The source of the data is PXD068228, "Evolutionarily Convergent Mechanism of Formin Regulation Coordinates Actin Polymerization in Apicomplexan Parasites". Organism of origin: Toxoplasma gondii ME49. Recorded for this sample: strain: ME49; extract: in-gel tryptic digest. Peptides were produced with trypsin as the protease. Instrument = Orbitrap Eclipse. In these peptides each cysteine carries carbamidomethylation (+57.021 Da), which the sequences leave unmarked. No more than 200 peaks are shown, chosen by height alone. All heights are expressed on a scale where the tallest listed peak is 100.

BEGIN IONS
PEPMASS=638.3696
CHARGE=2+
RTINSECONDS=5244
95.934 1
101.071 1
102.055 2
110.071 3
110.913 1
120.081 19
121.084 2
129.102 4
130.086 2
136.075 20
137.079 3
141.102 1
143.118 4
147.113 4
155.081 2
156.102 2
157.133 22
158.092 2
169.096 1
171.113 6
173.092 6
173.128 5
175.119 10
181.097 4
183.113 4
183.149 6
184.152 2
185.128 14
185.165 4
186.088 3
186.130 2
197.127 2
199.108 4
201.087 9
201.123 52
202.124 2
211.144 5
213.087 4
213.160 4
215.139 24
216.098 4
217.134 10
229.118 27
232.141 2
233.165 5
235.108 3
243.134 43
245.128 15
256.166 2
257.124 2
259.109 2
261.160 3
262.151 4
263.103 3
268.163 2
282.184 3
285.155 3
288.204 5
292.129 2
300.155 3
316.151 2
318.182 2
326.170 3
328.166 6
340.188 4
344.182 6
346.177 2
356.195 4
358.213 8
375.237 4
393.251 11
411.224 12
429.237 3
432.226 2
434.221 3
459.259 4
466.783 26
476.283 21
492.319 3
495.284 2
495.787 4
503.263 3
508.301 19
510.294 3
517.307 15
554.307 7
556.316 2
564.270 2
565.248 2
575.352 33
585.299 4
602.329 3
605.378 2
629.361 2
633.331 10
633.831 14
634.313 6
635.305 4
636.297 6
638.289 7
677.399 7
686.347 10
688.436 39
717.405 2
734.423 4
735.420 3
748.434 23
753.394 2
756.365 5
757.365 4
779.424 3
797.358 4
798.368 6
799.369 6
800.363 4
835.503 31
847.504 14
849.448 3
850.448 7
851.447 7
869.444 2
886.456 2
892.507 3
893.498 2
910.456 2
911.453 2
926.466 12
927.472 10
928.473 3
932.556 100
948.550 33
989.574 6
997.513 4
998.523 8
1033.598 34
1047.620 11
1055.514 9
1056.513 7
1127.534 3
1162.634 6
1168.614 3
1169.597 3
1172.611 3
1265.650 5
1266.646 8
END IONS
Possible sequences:
#1 LETPFLVTLSR - confident, 99%
Modifications: none | Monoisotopic mass: 1274.7234 Da | Intensity explained: 50% | Residues the ladder does not order: L1-E2
Explained peaks:
* 175.119 = y1
* 262.151 = y2
* 375.237 = y3
* 476.283 = y4
* 575.352 = y5
* 688.436 = y6
* 835.503 = y7
* 932.556 = y8
* 466.783 = y8++
* 1033.598 = y9
* 517.307 = y9++
* 243.134 = b2
* 344.182 = b3
* 158.092 = y1-NH3
* 358.213 = y3-NH3
* 459.259 = y4-NH3
* 508.301 = y9-H2O++
* 326.170 = b3-H2O
* 215.139 = a2
* 629.361 = precursor-H2O++
* 171.113 = int(TP-CO)
* 173.128 = int(VT-CO)
* 181.097 = int(TP-H2O)
* 183.113 = int(VT-H2O)
* 185.165 = int(LV-CO)
* 199.108 = int(TP)
* 201.123 = int(VT)
* 213.160 = int(LV)
* 217.134 = int(PF-CO)
* 233.165 = int(FL-CO)
* 245.128 = int(PF)
* 261.160 = int(FL)
* 328.166 = int(TPF-H2O)
* 346.177 = int(TPF)
* 102.055 = imm. E
* 120.081 = imm. F
* 121.084 = imm. F iso1
* 202.124 = int(VT) iso1
Another precursor seems to contribute: ALAEFDPLEGLSDHEIR/3 at m/z 637.99, with b2 185.128, b3 256.166, y2 288.204, y4 554.307, y6 756.365, y7 869.444, y8 926.466, y9 1055.514, y11 1265.650